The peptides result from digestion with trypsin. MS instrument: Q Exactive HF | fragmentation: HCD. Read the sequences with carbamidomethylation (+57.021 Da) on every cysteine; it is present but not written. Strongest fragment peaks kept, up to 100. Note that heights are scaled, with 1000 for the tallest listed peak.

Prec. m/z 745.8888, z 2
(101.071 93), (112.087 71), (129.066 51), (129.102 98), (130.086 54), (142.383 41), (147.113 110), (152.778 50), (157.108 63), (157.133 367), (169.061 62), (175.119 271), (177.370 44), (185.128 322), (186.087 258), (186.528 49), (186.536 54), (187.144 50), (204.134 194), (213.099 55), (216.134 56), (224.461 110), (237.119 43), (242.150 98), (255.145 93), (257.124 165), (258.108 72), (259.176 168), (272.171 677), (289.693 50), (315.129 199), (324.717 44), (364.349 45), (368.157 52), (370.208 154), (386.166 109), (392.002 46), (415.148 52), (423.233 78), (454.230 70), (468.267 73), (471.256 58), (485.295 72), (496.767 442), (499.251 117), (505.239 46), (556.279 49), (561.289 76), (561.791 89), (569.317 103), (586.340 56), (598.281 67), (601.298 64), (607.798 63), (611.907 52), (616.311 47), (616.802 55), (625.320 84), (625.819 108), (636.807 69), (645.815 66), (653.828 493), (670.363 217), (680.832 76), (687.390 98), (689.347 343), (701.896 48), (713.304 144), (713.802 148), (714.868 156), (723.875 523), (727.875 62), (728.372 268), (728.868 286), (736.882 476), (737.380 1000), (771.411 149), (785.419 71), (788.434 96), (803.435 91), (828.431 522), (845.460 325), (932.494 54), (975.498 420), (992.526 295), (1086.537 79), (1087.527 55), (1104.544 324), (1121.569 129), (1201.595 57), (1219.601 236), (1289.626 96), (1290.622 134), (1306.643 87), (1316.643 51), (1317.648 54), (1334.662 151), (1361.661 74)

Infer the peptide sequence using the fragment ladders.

Precursor m/z = 745.8888, charge = 2+, neutral mass = 1489.763 Da.

The y series is read from the C-terminus and starts from water plus a proton (19.018):
y1 175.119: +156.101 = R
y2 272.171: +97.052 = P
y4 485.295: +213.124 = a gap that fits G + R, or N + V (order open)
y5 586.340: +101.045 = T
y6 687.390: +101.050 = T
y7 788.434: +101.044 = T
y8 845.460: +57.026 = G
y9 992.526: +147.066 = F
y10 1121.569: +129.043 = E
y12 1306.643: +185.074 = a gap that fits A + N, or G + Q (order open)
Subtract the last y ion from the whole peptide (MH+): 184.13 = a gap that fits A + L/I (order open)

b fragments, read from the N-terminus, starting with one proton (1.007):
b2 185.128: +184.121 = a gap that fits A + L/I (order open)
b3 242.150: +57.022 = G
b4 370.208: +128.058 = Q
b5 499.251: +129.043 = E
b? 1219.601: +720.350 = an unread stretch
The last b ion falls 253.16 short of MH+ minus water, which corresponds to a gap that fits P + R (order open)

Putting the steps together: {184.121}GQEFGTTT{213.124}PR. This is not a full sequence.

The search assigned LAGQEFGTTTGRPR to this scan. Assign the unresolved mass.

LA accounts for the 184.121 gap (calc. 184.121).
GR accounts for the 213.124 gap (calc. 213.123).
Total: 1489.764 Da calculated, 1489.763 Da from the precursor.

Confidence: 0.99
Peak assignments: 101.071 -> imm. Q | 112.087 -> imm. R-NH3 | 129.066 -> internal AG | 157.108 -> y1-H2O | 157.133 -> a2 | 175.119 -> y1 | 185.128 -> b2 | 186.087 -> internal GQ | 242.150 -> b3 | 255.145 -> y2-NH3 | 257.124 -> internal AGQ | 258.108 -> internal QE | 272.171 -> y2 | 315.129 -> internal GQE | 370.208 -> b4 | 386.166 -> internal AGQE | 423.233 -> y8 2+ | 468.267 -> y4-NH3 | 471.256 -> a5 | 485.295 -> y4 | 496.767 -> y9 2+ | 499.251 -> b5 | 561.289 -> y10 2+ | 561.791 -> y10 2+ 13C | 569.317 -> y5-NH3 | 586.340 -> y5 | 601.298 -> b12-H2O 2+ | 616.311 -> y11-H2O 2+ | 616.802 -> y11-NH3 2+ | 625.320 -> y11 2+ | 625.819 -> y11 2+ 13C | 653.828 -> y12 2+ | 670.363 -> y6-NH3 | 680.832 -> y13-NH3 2+ | 687.390 -> y6 | 689.347 -> y13 2+ | 736.882 -> p-H2O 2+ | 737.380 -> p-NH3 2+ | 771.411 -> y7-NH3 | 788.434 -> y7 | 828.431 -> y8-NH3 | 845.460 -> y8 | 975.498 -> y9-NH3 | 992.526 -> y9 | 1104.544 -> y10-NH3 | 1121.569 -> y10 | 1201.595 -> b12-H2O | 1219.601 -> b12 | 1289.626 -> y12-NH3 | 1290.622 -> y12-NH3 13C | 1306.643 -> y12